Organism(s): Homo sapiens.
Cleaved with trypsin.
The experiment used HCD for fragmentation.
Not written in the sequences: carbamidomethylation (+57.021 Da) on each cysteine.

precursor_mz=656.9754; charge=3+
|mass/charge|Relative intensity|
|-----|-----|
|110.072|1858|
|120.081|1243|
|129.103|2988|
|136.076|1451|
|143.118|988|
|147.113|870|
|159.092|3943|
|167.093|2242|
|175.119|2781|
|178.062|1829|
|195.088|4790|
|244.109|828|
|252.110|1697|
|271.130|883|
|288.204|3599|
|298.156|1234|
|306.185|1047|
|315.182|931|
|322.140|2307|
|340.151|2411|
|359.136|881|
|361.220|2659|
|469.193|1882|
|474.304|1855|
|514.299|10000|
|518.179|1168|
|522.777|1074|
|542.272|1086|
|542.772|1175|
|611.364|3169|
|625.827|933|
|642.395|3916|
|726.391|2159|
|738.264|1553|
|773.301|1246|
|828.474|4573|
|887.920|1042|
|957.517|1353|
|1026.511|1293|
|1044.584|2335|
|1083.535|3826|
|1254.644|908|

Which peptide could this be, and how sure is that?
GHGWDYGIGGGWDHISVR, 0.99

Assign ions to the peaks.
175.119 -> y1, 361.220 -> y3, 474.304 -> y4, 611.364 -> y5, 306.185 -> y5++, 726.391 -> y6, 1026.511 -> y9, 1083.535 -> y10, 542.272 -> y10++, 887.920 -> y16++, 195.088 -> b2, 252.110 -> b3, 773.301 -> b7, 167.093 -> a2, 244.109 -> int GW, 359.136 -> int GWD, 110.072 -> imm(H), 136.076 -> imm(Y), 159.092 -> imm(W), 542.772 -> y10++ iso1

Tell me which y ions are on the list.
y1, y3, y4, y5, y6, y9, y10 and y16.

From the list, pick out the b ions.
b2, b3 and b7.

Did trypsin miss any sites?
No.

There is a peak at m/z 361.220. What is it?
The ion at m/z 361.220 is y3, corresponding to the last 3 residues (SVR), charge 1+.